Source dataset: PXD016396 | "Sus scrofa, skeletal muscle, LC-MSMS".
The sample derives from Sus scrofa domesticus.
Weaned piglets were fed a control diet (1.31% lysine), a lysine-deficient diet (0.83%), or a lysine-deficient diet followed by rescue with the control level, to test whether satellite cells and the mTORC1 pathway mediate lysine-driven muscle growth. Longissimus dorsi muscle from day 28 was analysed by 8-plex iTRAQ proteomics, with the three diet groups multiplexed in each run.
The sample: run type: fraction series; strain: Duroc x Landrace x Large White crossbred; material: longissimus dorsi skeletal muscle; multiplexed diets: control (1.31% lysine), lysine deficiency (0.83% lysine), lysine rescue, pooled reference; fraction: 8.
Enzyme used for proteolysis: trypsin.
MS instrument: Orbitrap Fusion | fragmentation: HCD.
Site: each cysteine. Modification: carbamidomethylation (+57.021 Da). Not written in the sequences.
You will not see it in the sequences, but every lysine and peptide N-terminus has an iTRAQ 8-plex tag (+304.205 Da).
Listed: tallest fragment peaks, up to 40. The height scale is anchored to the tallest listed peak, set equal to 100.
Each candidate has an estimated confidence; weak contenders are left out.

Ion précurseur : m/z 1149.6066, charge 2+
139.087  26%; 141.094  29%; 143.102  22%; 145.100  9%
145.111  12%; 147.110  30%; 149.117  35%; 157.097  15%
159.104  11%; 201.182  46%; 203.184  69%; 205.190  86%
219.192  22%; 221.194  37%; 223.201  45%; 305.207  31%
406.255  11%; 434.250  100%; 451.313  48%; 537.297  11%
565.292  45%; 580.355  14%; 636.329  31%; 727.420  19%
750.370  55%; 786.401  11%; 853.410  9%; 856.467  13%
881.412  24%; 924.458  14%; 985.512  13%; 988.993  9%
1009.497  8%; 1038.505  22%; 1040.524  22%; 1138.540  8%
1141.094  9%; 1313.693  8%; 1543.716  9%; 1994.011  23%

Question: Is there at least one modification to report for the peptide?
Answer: None to report.

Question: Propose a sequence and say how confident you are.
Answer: EMANMKEEFEK 99%

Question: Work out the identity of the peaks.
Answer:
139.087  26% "none"; 141.094  29% "none"; 143.102  22% "none"; 145.100  9% "none"
145.111  12% "none"; 147.110  30% "none"; 149.117  35% "none"; 157.097  15% "none"
159.104  11% "none"; 201.182  46% "none"; 203.184  69% "none"; 205.190  86% "none"
219.192  22% "none"; 221.194  37% "none"; 223.201  45% "none"; 305.207  31% "none"
406.255  11% "a(1)"; 434.250  100% "b(1)"; 451.313  48% "y(1)"; 537.297  11% "a(2)"
565.292  45% "b(2)"; 580.355  14% "y(2)"; 636.329  31% "b(3)"; 727.420  19% "y(3)"
750.370  55% "b(4)"; 786.401  11% "b(8)++"; 853.410  9% "a(5)"; 856.467  13% "y(4)"
881.412  24% "b(5)"; 924.458  14% "b(10)++"; 985.512  13% "y(5)"; 988.993  9% "none"
1009.497  8% "none"; 1038.505  22% "none"; 1040.524  22% "none"; 1138.540  8% "none"
1141.094  9% "p-NH3++"; 1313.693  8% "b(6)"; 1543.716  9% "none"; 1994.011  23% "none"